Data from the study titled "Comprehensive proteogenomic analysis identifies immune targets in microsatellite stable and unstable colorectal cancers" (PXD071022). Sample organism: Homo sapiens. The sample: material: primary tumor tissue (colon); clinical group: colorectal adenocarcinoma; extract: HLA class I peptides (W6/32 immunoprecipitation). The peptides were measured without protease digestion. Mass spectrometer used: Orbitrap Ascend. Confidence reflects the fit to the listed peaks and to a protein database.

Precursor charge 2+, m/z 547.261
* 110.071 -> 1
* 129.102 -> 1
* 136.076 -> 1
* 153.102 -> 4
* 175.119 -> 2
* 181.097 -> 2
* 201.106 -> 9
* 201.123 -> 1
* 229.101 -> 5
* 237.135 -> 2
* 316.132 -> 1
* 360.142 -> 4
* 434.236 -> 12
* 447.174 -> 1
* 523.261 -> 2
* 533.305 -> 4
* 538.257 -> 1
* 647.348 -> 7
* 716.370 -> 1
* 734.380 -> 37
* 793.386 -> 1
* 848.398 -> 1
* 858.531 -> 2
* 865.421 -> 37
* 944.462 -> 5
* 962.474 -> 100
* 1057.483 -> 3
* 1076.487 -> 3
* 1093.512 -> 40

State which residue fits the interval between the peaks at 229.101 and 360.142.
It works out to 131.041, which fits methionine (M) (residue mass 131.040).

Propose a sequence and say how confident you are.
MPMSNVGTTR [near certain, 99%]

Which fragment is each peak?
175.119,y_1
201.106,a_2
229.101,b_2
316.132,internal PMS
360.142,b_3
434.236,y_4
447.174,b_4
533.305,y_5
538.257,precursor-H2O^2+
647.348,y_6
716.370,y_7-H2O
734.380,y_7
848.398,y_8-NH3
865.421,y_8
944.462,y_9-H2O
962.474,y_9
1093.512,precursor

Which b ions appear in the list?
b2, b3 and b4.